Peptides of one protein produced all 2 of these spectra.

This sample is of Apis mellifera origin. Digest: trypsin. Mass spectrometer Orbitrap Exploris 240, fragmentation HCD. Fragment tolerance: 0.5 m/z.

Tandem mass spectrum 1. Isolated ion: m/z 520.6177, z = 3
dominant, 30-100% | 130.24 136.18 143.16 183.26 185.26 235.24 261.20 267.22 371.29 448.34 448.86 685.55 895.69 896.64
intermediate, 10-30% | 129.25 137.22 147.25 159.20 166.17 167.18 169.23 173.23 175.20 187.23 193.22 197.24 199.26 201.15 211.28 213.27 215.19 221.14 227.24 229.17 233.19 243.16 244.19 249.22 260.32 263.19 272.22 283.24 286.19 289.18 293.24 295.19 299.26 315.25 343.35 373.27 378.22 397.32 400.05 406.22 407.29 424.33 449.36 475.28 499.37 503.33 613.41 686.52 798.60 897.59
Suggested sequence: AAEMYVPIWKPVR (99%)
Interpreted peaks:
175.20 y1
371.29 y3
499.37 y4
685.55 y5
343.35 y5 2+
798.60 y6
400.05 y6 2+
267.22 y6 3+
895.69 y7
448.34 y7 2+
143.16 b2
272.22 b3
136.18 imm Y
159.20 imm W
686.52 y5 isotope
896.64 y7 isotope

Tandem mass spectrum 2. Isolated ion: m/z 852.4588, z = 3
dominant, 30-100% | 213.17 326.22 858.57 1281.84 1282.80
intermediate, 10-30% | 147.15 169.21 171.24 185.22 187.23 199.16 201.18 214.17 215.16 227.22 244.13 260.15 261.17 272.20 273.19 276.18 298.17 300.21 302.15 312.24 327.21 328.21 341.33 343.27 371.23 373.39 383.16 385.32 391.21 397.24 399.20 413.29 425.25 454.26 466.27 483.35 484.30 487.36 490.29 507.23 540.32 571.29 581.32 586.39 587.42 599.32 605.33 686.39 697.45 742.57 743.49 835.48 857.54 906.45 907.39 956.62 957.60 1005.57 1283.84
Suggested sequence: VDFQDVSDVLGVPDIVDGVVNILK (99%)
Interpreted peaks:
147.15 y1
260.15 y2
373.39 y3
487.36 y4
586.39 y5
343.27 y6 2+
742.57 y7
857.54 y8
956.62 y9
1281.84 y12
215.16 b2
490.29 b4
605.33 b5
906.45 b8
1005.57 b9
187.23 y3 2+ or a2
686.39 b6-H2O or b13 2+
1282.80 y12 isotope

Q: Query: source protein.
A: Uncharacterized protein LOC410829 isoform X1 (LOC410829, A0A7M7MWZ2).